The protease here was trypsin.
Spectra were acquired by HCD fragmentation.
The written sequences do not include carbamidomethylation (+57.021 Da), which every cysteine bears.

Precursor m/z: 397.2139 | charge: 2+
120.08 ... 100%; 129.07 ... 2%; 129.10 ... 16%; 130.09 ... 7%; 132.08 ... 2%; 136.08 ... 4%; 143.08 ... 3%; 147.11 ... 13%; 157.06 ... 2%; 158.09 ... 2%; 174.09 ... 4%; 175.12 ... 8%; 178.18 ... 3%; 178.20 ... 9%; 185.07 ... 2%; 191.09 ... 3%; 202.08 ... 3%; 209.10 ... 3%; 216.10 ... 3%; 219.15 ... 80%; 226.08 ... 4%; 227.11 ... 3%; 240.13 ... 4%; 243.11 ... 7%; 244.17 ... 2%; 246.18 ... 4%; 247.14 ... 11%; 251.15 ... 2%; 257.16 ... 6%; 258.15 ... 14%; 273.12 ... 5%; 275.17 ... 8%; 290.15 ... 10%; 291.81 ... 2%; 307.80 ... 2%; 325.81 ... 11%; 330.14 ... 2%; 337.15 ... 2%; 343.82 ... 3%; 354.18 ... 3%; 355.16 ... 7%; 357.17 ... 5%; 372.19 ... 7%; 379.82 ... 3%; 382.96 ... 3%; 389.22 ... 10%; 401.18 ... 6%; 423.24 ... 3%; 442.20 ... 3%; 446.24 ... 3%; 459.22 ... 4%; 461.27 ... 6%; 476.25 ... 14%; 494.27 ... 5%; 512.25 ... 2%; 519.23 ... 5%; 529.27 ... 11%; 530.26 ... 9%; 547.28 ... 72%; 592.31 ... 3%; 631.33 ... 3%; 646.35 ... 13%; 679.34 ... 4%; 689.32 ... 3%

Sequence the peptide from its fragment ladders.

Precursor m/z = 397.2139, charge = 2+, neutral mass = 792.413 Da.

y ions, from the C-terminus, starting at water plus a proton (19.018):
y1 147.11: +128.09 = K
y2 275.17: +128.06 = Q
y3 389.22: +114.05 = N
y4 476.25: +87.03 = S
y5 547.28: +71.03 = A
y6 646.35: +99.07 = V
Taking the last y ion from MH+ leaves 147.07 = F

Result: FVASNQK, 792.413 Da (calculated).

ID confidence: 0.99
Annotation: F immonium 120.08, y1-H2O 129.10, y1-NH3 130.09, y1 147.11, int(SN-CO) 174.09, int(SN) 202.08, a2 219.15, int(NQ) 243.11, b2 247.14, y2-H2O 257.16, y2-NH3 258.15, int(ASN) 273.12, y2 275.17, int(SNQ) 330.14, y3-NH3 372.19, y3 389.22, int(ASNQ) 401.18, y4-NH3 459.22, y4 476.25, y5-H2O 529.27, y5 547.28, y6 646.35